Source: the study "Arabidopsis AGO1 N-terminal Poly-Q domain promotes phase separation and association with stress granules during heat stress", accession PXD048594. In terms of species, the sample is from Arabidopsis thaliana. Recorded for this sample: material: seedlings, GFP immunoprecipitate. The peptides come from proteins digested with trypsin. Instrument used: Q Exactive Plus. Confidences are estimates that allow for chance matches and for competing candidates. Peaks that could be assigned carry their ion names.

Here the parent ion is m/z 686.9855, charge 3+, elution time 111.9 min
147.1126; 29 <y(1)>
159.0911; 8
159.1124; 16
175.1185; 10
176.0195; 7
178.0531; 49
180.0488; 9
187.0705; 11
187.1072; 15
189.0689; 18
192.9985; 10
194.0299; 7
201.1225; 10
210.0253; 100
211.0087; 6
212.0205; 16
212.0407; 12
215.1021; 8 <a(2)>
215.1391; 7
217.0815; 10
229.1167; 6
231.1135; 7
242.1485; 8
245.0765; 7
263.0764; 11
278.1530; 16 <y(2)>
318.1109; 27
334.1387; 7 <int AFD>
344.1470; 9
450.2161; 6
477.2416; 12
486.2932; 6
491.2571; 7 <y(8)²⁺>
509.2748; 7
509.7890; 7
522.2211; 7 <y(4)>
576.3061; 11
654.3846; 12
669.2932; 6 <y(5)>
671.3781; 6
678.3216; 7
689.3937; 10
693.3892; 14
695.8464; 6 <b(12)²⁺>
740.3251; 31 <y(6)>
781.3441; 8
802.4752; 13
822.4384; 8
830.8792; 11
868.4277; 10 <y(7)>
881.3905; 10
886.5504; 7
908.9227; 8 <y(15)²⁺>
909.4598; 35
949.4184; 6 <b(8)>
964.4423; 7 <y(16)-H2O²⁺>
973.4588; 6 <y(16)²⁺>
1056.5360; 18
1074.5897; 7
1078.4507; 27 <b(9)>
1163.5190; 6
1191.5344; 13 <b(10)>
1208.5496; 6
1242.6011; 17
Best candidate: [Acetyl]-AENYDRASELKAFDEMK
ID confidence: confident
Lower-ranked matches: n/a
Elemental formula: C88H135N23O32S; Error: -0.8 ppm; Share of listed intensity explained: 24%; Backbone bonds with an ion: 10 of 16; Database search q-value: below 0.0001; Precursor neutral mass: 2057.935 Da